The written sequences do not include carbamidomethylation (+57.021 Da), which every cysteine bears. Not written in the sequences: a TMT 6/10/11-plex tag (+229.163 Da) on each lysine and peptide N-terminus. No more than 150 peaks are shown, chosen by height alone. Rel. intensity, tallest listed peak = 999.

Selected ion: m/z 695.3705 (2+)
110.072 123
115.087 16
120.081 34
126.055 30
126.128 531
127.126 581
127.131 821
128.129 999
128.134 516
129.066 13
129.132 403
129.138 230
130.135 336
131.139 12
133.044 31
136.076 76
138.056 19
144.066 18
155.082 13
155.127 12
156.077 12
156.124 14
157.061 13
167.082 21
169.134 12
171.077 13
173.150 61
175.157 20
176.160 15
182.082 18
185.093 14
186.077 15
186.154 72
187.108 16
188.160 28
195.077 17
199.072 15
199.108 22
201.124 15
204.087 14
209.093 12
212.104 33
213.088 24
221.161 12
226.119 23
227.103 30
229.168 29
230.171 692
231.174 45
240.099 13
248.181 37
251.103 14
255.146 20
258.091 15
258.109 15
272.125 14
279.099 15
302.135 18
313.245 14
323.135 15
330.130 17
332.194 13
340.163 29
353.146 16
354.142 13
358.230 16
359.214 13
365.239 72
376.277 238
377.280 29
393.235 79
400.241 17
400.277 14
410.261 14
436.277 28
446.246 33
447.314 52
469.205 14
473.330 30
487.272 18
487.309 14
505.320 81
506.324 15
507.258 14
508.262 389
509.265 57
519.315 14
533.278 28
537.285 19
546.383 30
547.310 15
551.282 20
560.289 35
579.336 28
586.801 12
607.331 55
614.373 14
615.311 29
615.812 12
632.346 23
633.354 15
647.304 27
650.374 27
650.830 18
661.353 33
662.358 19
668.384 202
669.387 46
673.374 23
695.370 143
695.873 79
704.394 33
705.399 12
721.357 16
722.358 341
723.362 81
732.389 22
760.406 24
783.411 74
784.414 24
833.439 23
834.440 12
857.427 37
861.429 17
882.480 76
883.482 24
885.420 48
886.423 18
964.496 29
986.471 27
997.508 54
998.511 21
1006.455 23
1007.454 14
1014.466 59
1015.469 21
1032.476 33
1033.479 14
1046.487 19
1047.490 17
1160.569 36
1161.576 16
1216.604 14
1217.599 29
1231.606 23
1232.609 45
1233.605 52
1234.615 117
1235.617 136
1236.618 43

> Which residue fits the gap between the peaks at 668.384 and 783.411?
The observed gap, 115.027, agrees with the residue mass of asparagine (N) with deamidation, 115.027.

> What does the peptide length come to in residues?
Residue count: 7.

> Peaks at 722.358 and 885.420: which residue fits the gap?
Here the gap is 163.062, a match for tyrosine (Y) with its residue mass of 163.063.

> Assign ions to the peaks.
376.277 -> y1 +K | 505.320 -> y2 +Q(+0.98) | 668.384 -> y3 +Y | 783.411 -> y4 +N(+0.98) | 882.480 -> y5 +V | 997.508 -> y6 +D | 393.235 -> b1 +Y | 508.262 -> b2 +D | 607.331 -> b3 +V | 722.358 -> b4 +N(+0.98) | 885.420 -> b5 +Y | 1014.466 -> b6 +Q(+0.98) | 487.309 -> y2-H2O | 650.374 -> y3-H2O | 365.239 -> a1 | 579.336 -> a3 | 857.427 -> a5 | 986.471 -> a6 | 695.370 -> precursor^2 | 330.130 -> int DVN(+0.98) | 136.076 -> immonium Y | 230.171 -> whole tag | 126.128 -> reporter | 127.126 -> reporter | 127.131 -> reporter | 128.129 -> reporter | 128.134 -> reporter | 129.132 -> reporter | 129.138 -> reporter | 130.135 -> reporter | 131.139 -> reporter | 231.174 -> whole tag 13C | 377.280 -> y1 13C | 506.324 -> y2 13C | 509.265 -> b2 13C | 669.387 -> y3 13C | 695.873 -> precursor^2 13C | 723.362 -> b4 13C | 784.414 -> y4 13C | 883.482 -> y5 13C | 886.423 -> b5 13C | 998.511 -> y6 13C | 1015.469 -> b6 13C

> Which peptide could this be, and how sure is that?
YDVN(+0.98)YQ(+0.98)K
Confidence in the match: confident, 99%

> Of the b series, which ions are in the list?
b1, b2, b3, b4, b5 and b6.